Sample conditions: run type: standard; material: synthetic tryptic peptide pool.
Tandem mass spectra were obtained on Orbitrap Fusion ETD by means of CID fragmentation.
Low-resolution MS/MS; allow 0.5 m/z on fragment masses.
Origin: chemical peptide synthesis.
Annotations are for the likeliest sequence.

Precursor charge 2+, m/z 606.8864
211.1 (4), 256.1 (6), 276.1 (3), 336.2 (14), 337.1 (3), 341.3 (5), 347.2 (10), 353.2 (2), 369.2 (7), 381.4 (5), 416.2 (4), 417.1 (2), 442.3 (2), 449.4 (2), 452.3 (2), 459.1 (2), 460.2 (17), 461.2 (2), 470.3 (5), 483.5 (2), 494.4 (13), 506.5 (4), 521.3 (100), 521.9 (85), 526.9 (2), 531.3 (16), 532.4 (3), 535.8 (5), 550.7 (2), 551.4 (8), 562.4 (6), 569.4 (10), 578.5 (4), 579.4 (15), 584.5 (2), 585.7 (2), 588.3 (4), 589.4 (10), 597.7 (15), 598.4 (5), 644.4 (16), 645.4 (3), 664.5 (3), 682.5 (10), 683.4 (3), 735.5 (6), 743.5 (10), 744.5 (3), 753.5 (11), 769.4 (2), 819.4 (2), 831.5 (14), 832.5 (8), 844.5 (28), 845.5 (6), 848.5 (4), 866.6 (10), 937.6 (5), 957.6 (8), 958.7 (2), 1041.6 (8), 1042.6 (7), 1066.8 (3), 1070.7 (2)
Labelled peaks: 276.1 = y(2); 347.2 = y(3); 460.2 = y(4); 531.3 = y(5); 644.4 = y(6); 743.5 = y(7); 844.5 = y(8); 957.6 = y(9); 1070.7 = y(10); 256.1 = b(3); 369.2 = b(4); 470.3 = b(5); 569.4 = b(6); 682.5 = b(7); 753.5 = b(8); 866.6 = b(9); 937.6 = b(10); 1066.8 = b(11); 452.3 = b(5)-H2O; 551.4 = b(6)-H2O; 664.5 = b(7)-H2O; 735.5 = b(8)-H2O; 848.5 = b(9)-H2O; 341.3 = a(4); 597.7 = prec-H2O(2+); 461.2 = y(4)+i; 532.4 = y(5)+i; 645.4 = y(6)+i; 683.4 = b(7)+i; 744.5 = y(7)+i; 845.5 = y(8)+i; 958.7 = y(9)+i
Peptide: AALITVLALAEK
Chance of being right: 99%
Other candidates: nothing close
Mods: none; Error: +7.7 ppm; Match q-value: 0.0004